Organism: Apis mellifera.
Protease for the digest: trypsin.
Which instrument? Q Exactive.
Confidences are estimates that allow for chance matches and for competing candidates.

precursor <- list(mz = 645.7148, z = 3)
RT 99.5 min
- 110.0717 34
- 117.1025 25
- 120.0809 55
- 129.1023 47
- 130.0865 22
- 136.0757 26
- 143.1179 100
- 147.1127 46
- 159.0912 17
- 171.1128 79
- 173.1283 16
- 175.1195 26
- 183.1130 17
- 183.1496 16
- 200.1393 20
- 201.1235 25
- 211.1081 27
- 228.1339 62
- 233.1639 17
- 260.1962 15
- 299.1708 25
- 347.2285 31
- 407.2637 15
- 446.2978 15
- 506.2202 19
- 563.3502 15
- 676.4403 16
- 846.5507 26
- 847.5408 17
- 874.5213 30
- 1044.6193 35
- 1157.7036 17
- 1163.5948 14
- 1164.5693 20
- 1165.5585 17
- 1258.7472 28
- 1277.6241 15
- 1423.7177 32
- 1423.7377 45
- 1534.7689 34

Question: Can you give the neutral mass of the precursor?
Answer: Evaluating 3 × (m/z − 1.00728) gives 1934.123 Da.

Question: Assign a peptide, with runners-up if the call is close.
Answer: VAQVAAHTLGIDLSLVTVK - high, 99%

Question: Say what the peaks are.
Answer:
- immonium H, 110.0717
- y1-18, 129.1023
- y1-17, 130.0865
- a2, 143.1179
- y1, 147.1127
- b2, 171.1128
- b3, 299.1708
- y3, 347.2285
- y4, 446.2978
- y8, 874.5213
- y10, 1044.6193
- y11, 1157.7036
- y12, 1258.7472